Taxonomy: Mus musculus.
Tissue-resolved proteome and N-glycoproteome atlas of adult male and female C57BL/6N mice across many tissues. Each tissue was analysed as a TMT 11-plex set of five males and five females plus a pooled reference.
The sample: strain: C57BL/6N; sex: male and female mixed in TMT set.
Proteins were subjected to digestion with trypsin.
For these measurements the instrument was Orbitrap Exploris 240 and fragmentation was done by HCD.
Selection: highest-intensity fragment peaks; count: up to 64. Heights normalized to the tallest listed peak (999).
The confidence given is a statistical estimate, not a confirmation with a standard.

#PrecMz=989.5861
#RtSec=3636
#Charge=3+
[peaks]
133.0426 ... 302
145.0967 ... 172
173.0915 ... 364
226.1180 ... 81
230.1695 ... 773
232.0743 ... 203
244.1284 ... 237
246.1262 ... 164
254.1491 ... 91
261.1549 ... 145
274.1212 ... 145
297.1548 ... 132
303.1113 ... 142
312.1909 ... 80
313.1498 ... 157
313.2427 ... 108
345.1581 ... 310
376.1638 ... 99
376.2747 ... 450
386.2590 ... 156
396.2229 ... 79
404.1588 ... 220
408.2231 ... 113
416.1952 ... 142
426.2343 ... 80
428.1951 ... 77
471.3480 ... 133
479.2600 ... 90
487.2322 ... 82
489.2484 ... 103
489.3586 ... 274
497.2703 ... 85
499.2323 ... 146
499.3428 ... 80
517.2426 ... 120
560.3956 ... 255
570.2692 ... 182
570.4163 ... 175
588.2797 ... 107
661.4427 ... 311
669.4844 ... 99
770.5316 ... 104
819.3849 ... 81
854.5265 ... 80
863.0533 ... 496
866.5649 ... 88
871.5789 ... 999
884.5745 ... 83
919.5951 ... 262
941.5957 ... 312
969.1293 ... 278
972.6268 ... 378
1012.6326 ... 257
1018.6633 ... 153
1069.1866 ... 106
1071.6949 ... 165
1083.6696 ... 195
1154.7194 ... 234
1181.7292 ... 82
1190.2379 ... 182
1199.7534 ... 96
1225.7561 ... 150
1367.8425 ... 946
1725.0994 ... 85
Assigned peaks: y1 +K[TMT6plex] (376.27); y2 +L (489.36); y3 +A (560.40); y4 +T (661.44); y6 +PL (871.58); y7 +T (972.63); y8 +V (1071.69); y9 +Q (1199.75); y11 +PA (1367.84); y12 +K[TMT6plex] (1725.10); y12²⁺ (863.05); y13²⁺ +I (919.60); y14²⁺ +V (969.13); y15²⁺ +V (1018.66); y16²⁺ +T (1069.19); y18²⁺ +GN (1154.72); y19²⁺ +A (1190.24); y20²⁺ +A (1225.76); b2 +TA (173.09); b3 +A (244.13); b4 +C[Carbamidomethyl] (404.16); b5 +L (517.24); b6 +A (588.28); y2-H2O (471.35); b3-H2O (226.12); b5-H2O (499.23); b6-H2O (570.27); a2 (145.10); a4 (376.16); a5 (489.25); internal-AC[Carbamidomethyl] (232.07); internal-C[Carbamidomethyl]L-CO (246.13); internal-C[Carbamidomethyl]L (274.12); internal-PAQ (297.15); internal-AAC[Carbamidomethyl] (303.11); internal-TPL (312.19); internal-AC[Carbamidomethyl]L (345.16); internal-PAQV (396.22); internal-AAC[Carbamidomethyl]L (416.20); internal-QVTP (426.23); internal-PAQVT (497.27); internal-VIK[TMT6plex] (570.42); internal-VVIK[TMT6plex] (669.48); Imm-C(cam) (133.04); intact tag (230.17)
Call: TAAC[Carbamidomethyl]LAAGNTVVIK[TMT6plex]PAQVTPLTALK[TMT6plex] 99%
Mods: carbamidomethylation on C4, a TMT 6/10/11-plex tag on K14 and a TMT 6/10/11-plex tag on K25
Molecular formula: C127[13C]8H234N32[15N]2O37S
Error: -1.3 ppm
Intensity explained: 82%
Cleavages seen: 20 of 24
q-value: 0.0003
Protein match: Cytosolic 10-formyltetrahydrofolate dehydrogenase (Aldh1l1, Q8R0Y6)
Order not fixed by the main ion series: T1-A2, G8-N9, P15-A16, P20-L21